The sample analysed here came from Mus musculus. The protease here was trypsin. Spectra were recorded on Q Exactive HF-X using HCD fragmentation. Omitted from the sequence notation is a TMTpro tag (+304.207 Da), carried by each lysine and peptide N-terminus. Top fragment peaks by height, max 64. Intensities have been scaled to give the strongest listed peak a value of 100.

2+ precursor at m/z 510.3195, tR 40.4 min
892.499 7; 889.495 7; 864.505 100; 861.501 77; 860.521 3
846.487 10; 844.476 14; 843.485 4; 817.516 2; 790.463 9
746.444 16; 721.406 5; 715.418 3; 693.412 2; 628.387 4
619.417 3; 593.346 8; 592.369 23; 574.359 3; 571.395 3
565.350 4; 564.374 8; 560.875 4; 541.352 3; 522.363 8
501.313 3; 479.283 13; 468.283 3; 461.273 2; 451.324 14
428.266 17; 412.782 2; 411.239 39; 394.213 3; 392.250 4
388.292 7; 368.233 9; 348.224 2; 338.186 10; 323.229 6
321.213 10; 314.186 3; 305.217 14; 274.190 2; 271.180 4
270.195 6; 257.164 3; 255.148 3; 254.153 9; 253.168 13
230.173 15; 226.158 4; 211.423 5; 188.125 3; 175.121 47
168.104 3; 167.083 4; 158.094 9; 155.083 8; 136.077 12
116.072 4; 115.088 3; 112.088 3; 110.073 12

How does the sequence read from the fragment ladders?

With m/z 510.3195 and charge 2+, the precursor has a neutral mass of 1018.624 Da.

Reading the y ions from the C-terminus, with water plus a proton (19.018) as the start:
y1 175.121: +156.103 = R
y2 274.190: +99.069 = V
y4 428.266: +154.076 = a gap that fits G + P (order open)
y5 541.352: +113.086 = L/I
y6 628.387: +87.035 = S
Going from the last y ion to the whole peptide (MH+): 391.24 = S with the terminal +304.21

From the N-terminus, the b series, with one proton (1.007) as its origin:
b1 392.250: +391.243 = S with the terminal +304.21
b2 479.283: +87.033 = S
b3 592.369: +113.086 = L/I
b5 746.444: +154.075 = a gap that fits G + P (order open)
Last b -> MH+ - H2O (whole peptide): 255.18 = a gap that fits R + V (order open)

Together the steps give SSL[154.075 Da]VR, with each open stretch written as its mass. L stands for leucine or isoleucine, which have the same mass.

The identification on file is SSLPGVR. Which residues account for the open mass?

The gap of 154.075 is PG, calculated 154.074.
The whole peptide comes to 1018.610 Da, against 1018.624 measured.

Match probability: 0.95
Identified fragments:
175.121: y1
274.190: y2
428.266: y4
541.352: y5
271.180: y5++
628.387: y6
392.250: b1
479.283: b2
592.369: b3
746.444: b5
158.094: y1-NH3
257.164: y2-NH3
314.186: y3-NH3
411.239: y4-NH3
461.273: b2-H2O
574.359: b3-H2O
564.374: a3
501.313: parent-H2O++
254.153: internal-PGV
112.088: immonium R-NH3
305.217: intact tag